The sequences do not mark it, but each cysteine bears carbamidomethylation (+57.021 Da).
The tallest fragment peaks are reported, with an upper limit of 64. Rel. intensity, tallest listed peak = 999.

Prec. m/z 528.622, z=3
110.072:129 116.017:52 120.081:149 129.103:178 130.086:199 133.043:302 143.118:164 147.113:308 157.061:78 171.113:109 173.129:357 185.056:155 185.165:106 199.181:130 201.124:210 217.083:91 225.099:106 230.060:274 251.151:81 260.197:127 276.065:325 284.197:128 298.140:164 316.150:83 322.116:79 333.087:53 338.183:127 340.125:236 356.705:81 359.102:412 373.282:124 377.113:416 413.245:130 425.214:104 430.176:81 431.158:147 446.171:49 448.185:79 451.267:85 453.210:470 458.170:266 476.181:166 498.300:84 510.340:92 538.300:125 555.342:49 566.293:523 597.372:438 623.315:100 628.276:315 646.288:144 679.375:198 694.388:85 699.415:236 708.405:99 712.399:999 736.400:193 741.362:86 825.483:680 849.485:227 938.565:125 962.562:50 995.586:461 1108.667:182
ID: CDTVLGLLDSHLIK (confidence 99%)
Modified residues: only the fixed ones
Calculated mass: 1582.8389 Da
Share of listed intensity explained: 75%
Cleavages seen: 12 of 13
From protein: 14-3-3 protein sigma (SFN, P31947)
Residues: 96-109
Species: Homo sapiens
Neutral mass: 1582.844 Da
Explained peaks: imm(H) 110.072, y1-H2O 129.103, y1-NH3 130.086, a1 133.043, int LG-CO 143.118, y1 147.113, int LG 171.113, int TV-CO 173.129, int TV 201.124, int DT 217.083, int SH 225.099, int HL 251.151, y2 260.197, b2 276.065, int LGL 284.197, int DTV-H2O 298.140, int DTV 316.150, int DSH-H2O 322.116, int SHL 338.183, int DSH 340.125, y6^2 356.705, b3-H2O 359.102, y3 373.282, b3 377.113, y7^2 413.245, a4 448.185, int SHLI 451.267, int LDSH 453.210, b4-H2O 458.170, b4 476.181, y9^2 498.300, y4 510.340, y5 597.372, b6-H2O 628.276, b6 646.288, y6-H2O 694.388, y6 712.399, b7-H2O 741.362, y7 825.483, y8 938.565, y9 995.586, y10 1108.667

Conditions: This one is from Homo sapiens. MS/MS fragmentation: HCD.